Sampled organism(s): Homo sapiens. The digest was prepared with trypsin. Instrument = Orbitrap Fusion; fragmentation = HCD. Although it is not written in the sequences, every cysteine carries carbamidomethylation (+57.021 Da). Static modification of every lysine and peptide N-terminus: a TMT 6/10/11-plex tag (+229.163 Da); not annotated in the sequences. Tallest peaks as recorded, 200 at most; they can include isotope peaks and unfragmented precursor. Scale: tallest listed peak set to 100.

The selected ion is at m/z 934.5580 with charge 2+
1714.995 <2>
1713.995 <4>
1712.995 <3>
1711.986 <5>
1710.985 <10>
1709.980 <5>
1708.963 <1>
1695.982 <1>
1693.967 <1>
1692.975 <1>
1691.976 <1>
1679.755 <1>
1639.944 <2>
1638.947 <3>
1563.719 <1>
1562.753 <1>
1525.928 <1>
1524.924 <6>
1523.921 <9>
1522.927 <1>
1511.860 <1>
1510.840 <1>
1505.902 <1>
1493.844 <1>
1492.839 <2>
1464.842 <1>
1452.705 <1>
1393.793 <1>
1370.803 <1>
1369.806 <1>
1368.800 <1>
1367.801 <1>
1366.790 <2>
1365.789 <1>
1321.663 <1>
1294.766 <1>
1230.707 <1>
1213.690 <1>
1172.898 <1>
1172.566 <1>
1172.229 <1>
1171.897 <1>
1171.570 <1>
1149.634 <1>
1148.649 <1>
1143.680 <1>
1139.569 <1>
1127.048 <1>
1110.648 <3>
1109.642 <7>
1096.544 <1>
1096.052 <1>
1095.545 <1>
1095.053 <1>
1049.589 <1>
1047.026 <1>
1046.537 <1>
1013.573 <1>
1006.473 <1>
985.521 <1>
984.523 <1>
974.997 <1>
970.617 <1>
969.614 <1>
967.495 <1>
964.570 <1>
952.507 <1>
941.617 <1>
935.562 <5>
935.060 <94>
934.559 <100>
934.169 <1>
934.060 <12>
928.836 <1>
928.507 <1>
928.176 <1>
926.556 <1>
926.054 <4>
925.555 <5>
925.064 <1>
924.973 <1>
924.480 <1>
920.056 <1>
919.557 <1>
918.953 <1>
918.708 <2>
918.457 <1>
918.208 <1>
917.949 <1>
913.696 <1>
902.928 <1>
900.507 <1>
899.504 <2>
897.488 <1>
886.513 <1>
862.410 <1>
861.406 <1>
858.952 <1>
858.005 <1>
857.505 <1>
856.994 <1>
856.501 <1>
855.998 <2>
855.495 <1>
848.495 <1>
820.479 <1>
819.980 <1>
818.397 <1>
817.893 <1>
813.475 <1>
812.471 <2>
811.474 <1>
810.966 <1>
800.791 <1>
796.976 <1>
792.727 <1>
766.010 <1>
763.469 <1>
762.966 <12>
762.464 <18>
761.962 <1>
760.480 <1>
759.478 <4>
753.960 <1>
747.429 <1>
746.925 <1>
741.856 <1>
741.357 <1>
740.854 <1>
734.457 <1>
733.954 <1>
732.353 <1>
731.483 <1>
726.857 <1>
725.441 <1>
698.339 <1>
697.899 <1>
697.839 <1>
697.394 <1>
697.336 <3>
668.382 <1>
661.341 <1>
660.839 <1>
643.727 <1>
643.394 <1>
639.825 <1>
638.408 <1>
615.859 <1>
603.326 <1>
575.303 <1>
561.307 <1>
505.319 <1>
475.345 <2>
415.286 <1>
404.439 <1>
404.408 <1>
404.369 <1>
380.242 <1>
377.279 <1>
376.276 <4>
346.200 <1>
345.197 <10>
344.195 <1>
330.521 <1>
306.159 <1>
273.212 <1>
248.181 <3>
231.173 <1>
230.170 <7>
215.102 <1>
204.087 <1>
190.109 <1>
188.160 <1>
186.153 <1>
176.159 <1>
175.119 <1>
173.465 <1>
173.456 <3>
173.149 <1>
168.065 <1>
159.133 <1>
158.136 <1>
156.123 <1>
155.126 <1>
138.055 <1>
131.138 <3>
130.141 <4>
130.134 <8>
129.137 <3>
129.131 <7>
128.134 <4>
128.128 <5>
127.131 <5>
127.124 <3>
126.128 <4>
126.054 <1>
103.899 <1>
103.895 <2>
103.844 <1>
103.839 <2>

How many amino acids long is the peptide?
A total of 11 residues.

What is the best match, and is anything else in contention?
N(+0.98)GKPISSSYVK (firm)

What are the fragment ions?
mz,ion
934.56,p(2+)
935.06,p(2+) isotope
762.46,y10(2+)
762.97,y10(2+) isotope
345.20,b1
1523.92,y10
130.13,tag reporter
230.17,whole tag
1109.64,y8
129.13,tag reporter
1524.92,y10 isotope
128.13,tag reporter
925.56,p-H2O(2+)
127.13,tag reporter
935.56,p(2+) 2nd isotope
376.28,y1
926.05,p-H2O(2+) isotope
130.14,tag reporter
759.48,b3
128.13,tag reporter
126.13,tag reporter
131.14,tag reporter
129.14,tag reporter
127.12,tag reporter
1110.65,y8 isotope
899.50,y6
1492.84,b10
475.35,y2
812.47,y5
746.93,b10(2+)
1493.84,b10 isotope
969.61,b5
731.48,a3
725.44,y4
415.29,GK internal
760.48,b3 isotope
638.41,y3
346.20,b1 isotope
941.62,a5
900.51,y6 isotope
747.43,b10(2+) isotope
763.47,y10(2+) 2nd isotope
1143.68,b7
231.17,whole tag isotope
734.46,y9(2+) isotope
733.95,y9(2+)
615.86,b8(2+)
1464.84,a10
1230.71,b8
697.39,b9(2+)
970.62,b5 isotope
377.28,y1 isotope
1505.90,y10-H2O
813.48,y5 isotope
1213.69,b8-NH3
926.56,p-H2O(2+) 2nd isotope
1525.93,y10 2nd isotope
697.90,b9(2+) isotope

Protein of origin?
ATP-dependent 6-phosphofructokinase, liver type (PFKL, P17858), residues 270 to 280.

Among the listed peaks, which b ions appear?
b1, b3, b5, b7, b8, b9 and b10.

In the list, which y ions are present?
y1, y2, y3, y4, y5, y6, y8, y9 and y10.

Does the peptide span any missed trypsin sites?
Zero missed sites.